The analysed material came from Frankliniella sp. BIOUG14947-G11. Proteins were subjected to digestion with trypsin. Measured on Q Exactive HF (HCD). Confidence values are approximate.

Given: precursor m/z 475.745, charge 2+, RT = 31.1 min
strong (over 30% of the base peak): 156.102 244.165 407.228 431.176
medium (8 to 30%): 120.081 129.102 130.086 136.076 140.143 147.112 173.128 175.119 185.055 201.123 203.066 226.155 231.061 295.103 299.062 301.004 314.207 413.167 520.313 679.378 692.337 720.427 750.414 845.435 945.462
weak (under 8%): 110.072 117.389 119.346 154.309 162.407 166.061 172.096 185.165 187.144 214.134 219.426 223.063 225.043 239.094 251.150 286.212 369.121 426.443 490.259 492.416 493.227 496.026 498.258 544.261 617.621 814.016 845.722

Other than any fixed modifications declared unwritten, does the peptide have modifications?
Yes, the peptide has lactylation on K3.

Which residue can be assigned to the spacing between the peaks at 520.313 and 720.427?
The step is 200.114; lysine (K) with lactylation has residue mass 200.116 and matches it.

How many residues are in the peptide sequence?
7 residues.

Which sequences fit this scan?
DDK[Lactyl]LYPK (90%)

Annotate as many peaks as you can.
129.102 [y1-H2O]; 130.086 [y1-NH3]; 136.076 [imm Y]; 147.112 [y1]; 203.066 [a2]; 226.155 [y2-H2O]; 231.061 [b2]; 244.165 [y2]; 286.212 [int K[Lactyl]L-CO]; 314.207 [int K[Lactyl]L]; 407.228 [y3]; 413.167 [b3-H2O]; 431.176 [b3]; 520.313 [y4]; 544.261 [b4]; 720.427 [y5]